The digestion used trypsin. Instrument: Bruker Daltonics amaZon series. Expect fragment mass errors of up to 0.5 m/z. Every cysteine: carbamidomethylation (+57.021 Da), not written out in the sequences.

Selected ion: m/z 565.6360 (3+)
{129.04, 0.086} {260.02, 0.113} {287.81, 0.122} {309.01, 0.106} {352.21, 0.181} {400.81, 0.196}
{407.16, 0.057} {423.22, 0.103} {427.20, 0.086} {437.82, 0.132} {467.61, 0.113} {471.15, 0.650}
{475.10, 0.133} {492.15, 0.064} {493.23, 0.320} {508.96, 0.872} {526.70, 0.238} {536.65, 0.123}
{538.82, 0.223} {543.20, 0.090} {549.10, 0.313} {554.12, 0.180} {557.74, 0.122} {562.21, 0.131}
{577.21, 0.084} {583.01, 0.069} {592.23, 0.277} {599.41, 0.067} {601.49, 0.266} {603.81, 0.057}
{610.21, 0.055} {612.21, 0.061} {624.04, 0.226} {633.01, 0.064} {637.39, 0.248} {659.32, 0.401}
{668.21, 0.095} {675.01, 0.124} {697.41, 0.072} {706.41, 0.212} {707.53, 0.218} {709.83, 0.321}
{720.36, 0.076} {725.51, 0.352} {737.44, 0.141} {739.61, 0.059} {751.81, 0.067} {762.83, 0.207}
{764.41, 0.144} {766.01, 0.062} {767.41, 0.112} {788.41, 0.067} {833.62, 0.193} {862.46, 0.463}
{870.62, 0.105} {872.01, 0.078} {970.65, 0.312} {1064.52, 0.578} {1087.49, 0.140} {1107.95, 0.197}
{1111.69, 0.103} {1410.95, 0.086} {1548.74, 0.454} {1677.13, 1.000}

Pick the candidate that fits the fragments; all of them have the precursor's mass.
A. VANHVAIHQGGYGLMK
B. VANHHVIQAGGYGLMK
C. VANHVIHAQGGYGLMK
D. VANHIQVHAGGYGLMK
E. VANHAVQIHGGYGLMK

E
Ion matches (b and y): 12 for A, 10 for B, 11 for C, 11 for D and 16 for E.

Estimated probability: 99%
Assignments:
- 668.21: y6
- 725.51: y7
- 862.46: y8
- 637.39: y12++
- 1410.95: y13
- 471.15: y13+++
- 762.83: y14++
- 508.96: y14+++
- 493.23: b5
- 592.23: b6
- 720.36: b7
- 833.62: b8
- 970.65: b9
- 543.20: b11++
- 709.83: b14++
- 1548.74: b15
- 129.04: y1-H2O
- 707.53: y7-H2O
- 766.01: b15-H2O++